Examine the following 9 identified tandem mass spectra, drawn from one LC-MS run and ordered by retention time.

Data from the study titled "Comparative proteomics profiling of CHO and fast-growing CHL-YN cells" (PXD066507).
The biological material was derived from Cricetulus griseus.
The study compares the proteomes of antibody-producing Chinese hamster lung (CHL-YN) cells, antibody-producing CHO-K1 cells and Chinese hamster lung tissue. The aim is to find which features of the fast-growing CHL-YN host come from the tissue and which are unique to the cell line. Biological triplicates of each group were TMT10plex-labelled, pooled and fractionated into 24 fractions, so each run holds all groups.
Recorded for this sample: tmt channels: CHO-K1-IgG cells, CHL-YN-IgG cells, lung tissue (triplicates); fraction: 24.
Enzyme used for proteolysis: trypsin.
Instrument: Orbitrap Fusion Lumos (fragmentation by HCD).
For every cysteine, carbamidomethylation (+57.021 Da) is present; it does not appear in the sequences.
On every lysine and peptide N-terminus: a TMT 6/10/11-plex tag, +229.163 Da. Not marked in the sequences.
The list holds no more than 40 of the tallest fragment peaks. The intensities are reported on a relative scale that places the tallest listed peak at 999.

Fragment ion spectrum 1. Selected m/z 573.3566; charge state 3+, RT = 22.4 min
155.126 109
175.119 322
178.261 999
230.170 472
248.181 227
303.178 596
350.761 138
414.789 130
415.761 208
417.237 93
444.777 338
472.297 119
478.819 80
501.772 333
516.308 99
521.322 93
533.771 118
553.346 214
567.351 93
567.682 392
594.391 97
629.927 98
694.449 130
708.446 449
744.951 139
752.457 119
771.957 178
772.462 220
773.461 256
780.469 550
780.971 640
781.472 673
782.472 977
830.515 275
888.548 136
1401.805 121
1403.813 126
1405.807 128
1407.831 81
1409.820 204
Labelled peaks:
175.119	y1 +R
303.178	y2 +Q
888.548	y5 +KVE
444.777	y5++
830.515	b3 +KQD
415.761	b3++
594.391	b4++ +K
708.446	b6++ +VE
567.351	parent-H2O+++
567.682	parent-NH3+++
230.170	cleaved tag
Leading candidate: KQDKVEQR
Probability: 0.99
Intensity explained: 31%; Cleavages seen: 4 of 7; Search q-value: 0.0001; Order not fixed by the main ion series: K1-D3, V5-E6

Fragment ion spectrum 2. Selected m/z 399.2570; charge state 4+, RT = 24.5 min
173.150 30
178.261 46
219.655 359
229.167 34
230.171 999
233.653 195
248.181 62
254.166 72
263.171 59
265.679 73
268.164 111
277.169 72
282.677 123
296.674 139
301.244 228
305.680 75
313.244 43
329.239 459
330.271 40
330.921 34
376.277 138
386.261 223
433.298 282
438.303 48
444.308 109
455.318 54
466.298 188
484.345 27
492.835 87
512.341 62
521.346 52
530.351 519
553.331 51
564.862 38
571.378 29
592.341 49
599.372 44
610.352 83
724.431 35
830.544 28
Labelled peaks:
376.277	y1 +K
433.298	y2 +G
530.351	y3 +P
265.679	y3++
444.308	y4++ +K
492.835	y5++ +P
521.346	y6++ +G
564.862	y7++ +S
329.239	b1 +V
466.298	b2 +H
233.653	b2++
553.331	b3 +S
277.169	b3++
610.352	b4 +G
305.680	b4++
512.341	y3-H2O
268.164	b3-H2O++
592.341	b4-H2O
296.674	b4-H2O++
301.244	a1
438.303	a2
455.318	internal PK
599.372	internal SGPK
230.171	cleaved tag
Leading candidate: VHSGPKPGK
Probability: 0.99
Intensity explained: 77%; Cleavages seen: 8 of 8; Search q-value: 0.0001; Protein's organism: Cricetulus griseus; Order not fixed by the main ion series: none

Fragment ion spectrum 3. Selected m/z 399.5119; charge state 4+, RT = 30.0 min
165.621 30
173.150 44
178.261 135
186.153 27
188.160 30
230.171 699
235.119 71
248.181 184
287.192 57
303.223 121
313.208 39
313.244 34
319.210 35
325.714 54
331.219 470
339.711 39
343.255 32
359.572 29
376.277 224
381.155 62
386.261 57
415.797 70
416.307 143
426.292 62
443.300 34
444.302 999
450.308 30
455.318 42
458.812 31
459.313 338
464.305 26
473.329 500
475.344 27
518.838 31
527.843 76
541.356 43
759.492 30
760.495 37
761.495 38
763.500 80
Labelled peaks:
376.277	y1 +K
473.329	y2 +P
415.797	y3++ +K
459.313	y4++ +S
527.843	y5++ +H
331.219	b1 +T
444.302	b2 +L
541.356	b3 +P
339.711	b4++ +H
455.318	y2-H2O
450.308	y4-H2O++
518.838	y5-H2O++
426.292	b2-H2O
303.223	a1
416.307	a2
235.119	internal PH
230.171	cleaved tag
Leading candidate: TLPHSKPK
Probability: 0.99
Intensity explained: 77%; Cleavages seen: 7 of 7; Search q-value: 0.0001; Order not fixed by the main ion series: none

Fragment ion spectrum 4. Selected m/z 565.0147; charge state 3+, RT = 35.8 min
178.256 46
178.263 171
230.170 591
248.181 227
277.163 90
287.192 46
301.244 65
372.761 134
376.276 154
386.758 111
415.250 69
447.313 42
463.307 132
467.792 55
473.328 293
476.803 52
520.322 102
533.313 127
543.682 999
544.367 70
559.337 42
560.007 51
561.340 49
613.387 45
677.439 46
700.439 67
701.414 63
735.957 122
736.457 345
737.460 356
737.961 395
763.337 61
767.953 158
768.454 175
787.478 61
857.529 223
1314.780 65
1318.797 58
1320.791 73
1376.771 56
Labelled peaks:
376.276	y1 +K
463.307	y2 +S
677.439	y4 +LT
287.192	b1 +G
415.250	b2 +Q
386.758	b3++ +K
857.529	y6-CH4SO
543.682	parent-CH4SO+++
559.337	parent-NH3+++
230.170	cleaved tag
Leading candidate: GQKPM(ox)LTSK
Probability: 0.90
Intensity explained: 40%; Cleavages seen: 6 of 8; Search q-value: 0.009; Order not fixed by the main ion series: P4-M5, L6-T7

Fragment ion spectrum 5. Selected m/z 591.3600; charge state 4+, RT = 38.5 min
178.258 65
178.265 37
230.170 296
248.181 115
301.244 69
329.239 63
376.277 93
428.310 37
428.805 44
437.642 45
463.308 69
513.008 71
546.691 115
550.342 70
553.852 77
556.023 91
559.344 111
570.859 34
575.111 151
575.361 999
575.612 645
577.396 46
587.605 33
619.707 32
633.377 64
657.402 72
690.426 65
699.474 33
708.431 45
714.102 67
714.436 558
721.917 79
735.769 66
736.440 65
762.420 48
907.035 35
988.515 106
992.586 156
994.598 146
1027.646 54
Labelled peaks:
376.277	y1 +K
463.308	y2 +S
550.342	y3 +S
329.239	b1 +V
428.805	b4++ +LGK
437.642	b6+++ +PK
513.008	b8+++ +PE
556.023	b9+++ +E
633.377	y4-CH4SO
762.420	y5-CH4SO
988.515	y7-CH4SO
301.244	a1
575.361	parent-CH4SO++++
230.170	cleaved tag
575.612	parent-CH4SO++++ 13C
Leading candidate: VLGKPKPEEM(ox)SSK
Probability: 0.90
Intensity explained: 55%; Cleavages seen: 8 of 12; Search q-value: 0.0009; Order not fixed by the main ion series: L2-K4, P5-K6, P7-E8

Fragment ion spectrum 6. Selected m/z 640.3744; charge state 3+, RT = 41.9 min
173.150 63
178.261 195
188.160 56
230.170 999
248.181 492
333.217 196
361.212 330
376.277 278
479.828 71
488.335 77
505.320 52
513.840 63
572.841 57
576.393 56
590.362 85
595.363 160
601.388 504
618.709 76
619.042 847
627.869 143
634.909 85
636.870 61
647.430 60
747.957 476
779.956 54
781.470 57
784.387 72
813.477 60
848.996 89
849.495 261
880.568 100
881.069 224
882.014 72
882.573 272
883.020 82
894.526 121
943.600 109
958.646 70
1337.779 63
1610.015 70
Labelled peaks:
376.277	y1 +K
601.388	y3 +PQ
958.646	y4 +K
479.828	y4++
779.956	y9++
361.212	b1 +M
747.957	y9-CH4SO++
784.387	b5-CH4SO
333.217	a1
619.042	parent-CH4SO+++
230.170	cleaved tag
Leading candidate: MPEM(ox)NIKPQK
Probability: 0.90
Intensity explained: 54%; Cleavages seen: 4 of 9; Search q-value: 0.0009; Protein's organism: Cricetulus griseus; Order not fixed by the main ion series: P2-I6, P8-Q9

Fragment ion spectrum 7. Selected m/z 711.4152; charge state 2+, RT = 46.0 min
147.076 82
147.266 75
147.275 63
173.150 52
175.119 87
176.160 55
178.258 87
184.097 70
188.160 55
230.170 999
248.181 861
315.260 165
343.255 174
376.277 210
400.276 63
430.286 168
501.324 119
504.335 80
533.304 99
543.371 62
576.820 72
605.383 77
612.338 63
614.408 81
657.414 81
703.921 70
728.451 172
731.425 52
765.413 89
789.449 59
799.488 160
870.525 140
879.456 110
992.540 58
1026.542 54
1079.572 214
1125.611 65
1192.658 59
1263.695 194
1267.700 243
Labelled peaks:
376.277	y1 +K
504.335	y2 +Q
605.383	y3 +T
765.413	y4 +C
879.456	y5 +N
992.540	y6 +L
1079.572	y7 +S
343.255	b1 +I
430.286	b2 +S
543.371	b3 +L
657.414	b4 +N
315.260	a1
230.170	cleaved tag
Leading candidate: ISLNCTQK
Probability: 0.99
Intensity explained: 43%; Cleavages seen: 7 of 7; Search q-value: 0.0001; Order not fixed by the main ion series: none

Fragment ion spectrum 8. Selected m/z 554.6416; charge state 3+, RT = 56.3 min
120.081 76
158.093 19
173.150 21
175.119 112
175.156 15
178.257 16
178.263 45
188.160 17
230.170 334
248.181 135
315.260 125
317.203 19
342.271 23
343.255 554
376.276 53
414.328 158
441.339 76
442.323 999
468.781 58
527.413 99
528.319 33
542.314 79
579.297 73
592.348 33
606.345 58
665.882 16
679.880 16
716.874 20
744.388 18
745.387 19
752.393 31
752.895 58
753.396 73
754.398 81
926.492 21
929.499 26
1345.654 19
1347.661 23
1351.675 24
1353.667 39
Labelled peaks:
175.119	y1 +R
317.203	b1 +S
579.297	b3 +FD
468.781	b4++ +K
542.314	b5++ +F
606.345	b6++ +Q
679.880	b7++ +F
158.093	y1-NH3
120.081	imm F
230.170	cleaved tag
Leading candidate: SFDKFQFER
Probability: 0.90
Intensity explained: 23%; Cleavages seen: 7 of 8; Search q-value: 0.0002; Order not fixed by the main ion series: F2-D3

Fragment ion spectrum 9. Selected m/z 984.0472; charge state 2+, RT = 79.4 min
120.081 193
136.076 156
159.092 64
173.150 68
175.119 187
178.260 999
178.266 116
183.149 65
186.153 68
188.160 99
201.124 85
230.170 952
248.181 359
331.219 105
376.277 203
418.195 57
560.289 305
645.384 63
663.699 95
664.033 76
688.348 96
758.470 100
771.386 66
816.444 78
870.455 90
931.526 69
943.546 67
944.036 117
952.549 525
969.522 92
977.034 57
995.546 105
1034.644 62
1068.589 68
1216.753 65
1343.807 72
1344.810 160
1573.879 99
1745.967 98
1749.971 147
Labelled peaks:
175.119	y1 +R
331.219	b1 +T
560.289	b3 +ND
688.348	b4 +Q
1343.807	y12-CH4SO
771.386	b5-CH4SO
870.455	b6-CH4SO
969.522	b7-CH4SO
1068.589	b8-CH4SO
136.076	imm Y
230.170	cleaved tag
Leading candidate: TNDQM(ox)VVVYLASLIR
Probability: 0.90
Intensity explained: 33%; Cleavages seen: 4 of 14; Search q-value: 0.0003; Order not fixed by the main ion series: N2-D3, M5-I14